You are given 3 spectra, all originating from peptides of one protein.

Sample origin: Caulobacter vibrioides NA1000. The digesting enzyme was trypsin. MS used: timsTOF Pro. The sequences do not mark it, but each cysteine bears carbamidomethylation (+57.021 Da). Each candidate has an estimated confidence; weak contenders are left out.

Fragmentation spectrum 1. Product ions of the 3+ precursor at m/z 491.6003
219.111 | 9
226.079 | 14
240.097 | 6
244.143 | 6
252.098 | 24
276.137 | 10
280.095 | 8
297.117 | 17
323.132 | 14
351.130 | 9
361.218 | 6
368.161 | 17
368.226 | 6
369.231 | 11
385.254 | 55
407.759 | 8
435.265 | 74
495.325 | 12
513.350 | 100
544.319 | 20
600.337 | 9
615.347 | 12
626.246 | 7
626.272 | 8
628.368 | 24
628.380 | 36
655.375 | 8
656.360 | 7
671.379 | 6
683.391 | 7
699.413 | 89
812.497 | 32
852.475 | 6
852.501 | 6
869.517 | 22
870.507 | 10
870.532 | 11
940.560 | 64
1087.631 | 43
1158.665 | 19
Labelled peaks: 513.350 -> y4, 699.413 -> y6, 435.265 -> y8++, 940.560 -> y9, 385.254 -> y3, 1087.631 -> y10, 628.380 -> y5, 812.497 -> y7, 869.517 -> y8, 544.319 -> y10++, 1158.665 -> y11, 368.161 -> b4-H2O, 297.117 -> b3-H2O, 226.079 -> b2-H2O, 615.347 -> y12++, 219.111 -> internal-AF, 852.501 -> y8-NH3, 368.226 -> y3-NH3
Putative peptide: ENAAFAGLADKPIR
Confidence in the match: 99%
Alternative assignments: none close

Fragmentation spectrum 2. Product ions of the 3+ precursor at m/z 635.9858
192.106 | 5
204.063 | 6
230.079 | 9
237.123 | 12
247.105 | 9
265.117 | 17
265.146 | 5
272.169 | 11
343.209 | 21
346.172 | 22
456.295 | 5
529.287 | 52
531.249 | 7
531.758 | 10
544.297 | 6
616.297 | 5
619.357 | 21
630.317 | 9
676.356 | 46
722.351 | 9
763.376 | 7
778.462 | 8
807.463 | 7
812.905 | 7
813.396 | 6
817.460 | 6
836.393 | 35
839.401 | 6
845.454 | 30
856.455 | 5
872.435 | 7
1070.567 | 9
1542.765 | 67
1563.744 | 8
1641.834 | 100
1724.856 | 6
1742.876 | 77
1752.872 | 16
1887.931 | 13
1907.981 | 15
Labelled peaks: 1641.834 -> y13, 1742.876 -> y14, 1542.765 -> y12, 529.287 -> y4, 676.356 -> y5, 836.393 -> y6, 845.454 -> b7, 346.172 -> b3-H2O, 619.357 -> b5, 343.209 -> y3, 265.117 -> b2, 237.123 -> a2, 272.169 -> y2, 247.105 -> b2-H2O, 630.317 -> prec-NH3+++, 1070.567 -> b9, 722.351 -> y11++, 1563.744 -> b12, 763.376 -> y12-NH3++, 812.905 -> y13-NH3++, 531.249 -> y8++, 817.460 -> a7, 1724.856 -> y14-H2O, 265.146 -> y4++, 456.295 -> internal-TVVR
Putative peptide: YTVVRPEPQCFWAPR
Confidence in the match: 99%
Alternative assignments: none close

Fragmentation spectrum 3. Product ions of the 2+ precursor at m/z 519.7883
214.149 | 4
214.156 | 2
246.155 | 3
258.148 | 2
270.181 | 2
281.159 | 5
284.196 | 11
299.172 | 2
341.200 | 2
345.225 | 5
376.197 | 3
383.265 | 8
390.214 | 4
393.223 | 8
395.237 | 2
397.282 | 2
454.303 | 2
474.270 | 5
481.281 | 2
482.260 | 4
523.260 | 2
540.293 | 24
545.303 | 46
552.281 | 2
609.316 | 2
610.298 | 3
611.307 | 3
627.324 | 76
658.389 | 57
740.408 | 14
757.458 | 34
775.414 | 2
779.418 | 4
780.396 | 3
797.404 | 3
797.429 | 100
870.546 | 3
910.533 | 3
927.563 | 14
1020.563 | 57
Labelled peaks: 797.429 -> y7, 627.324 -> y5, 540.293 -> y4, 740.408 -> y6, 284.196 -> internal-IGL, 393.223 -> y3, 281.159 -> b3-H2O, 390.214 -> y7-H2O++, 482.260 -> b5-NH3, 779.418 -> y7-H2O, 246.155 -> y2, 376.197 -> y3-NH3, 780.396 -> y7-NH3, 610.298 -> y5-NH3, 481.281 -> b5-H2O, 214.156 -> a2, 299.172 -> b3, 609.316 -> y5-H2O, 523.260 -> y4-NH3, 775.414 -> b7-H2O
Putative peptide: QIGLSFFAR
Confidence in the match: 99%
Alternative assignments: none close

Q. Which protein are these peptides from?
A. Methyltransferase (CCNA_01246, A0A0H3C7H4).

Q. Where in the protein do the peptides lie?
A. YTVVRPEPQCFWAPR (37-51), ENAAFAGLADKPIR (170-183), QIGLSFFAR (290-298).

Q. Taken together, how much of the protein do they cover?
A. 13% of the protein: 38 of 303 residues.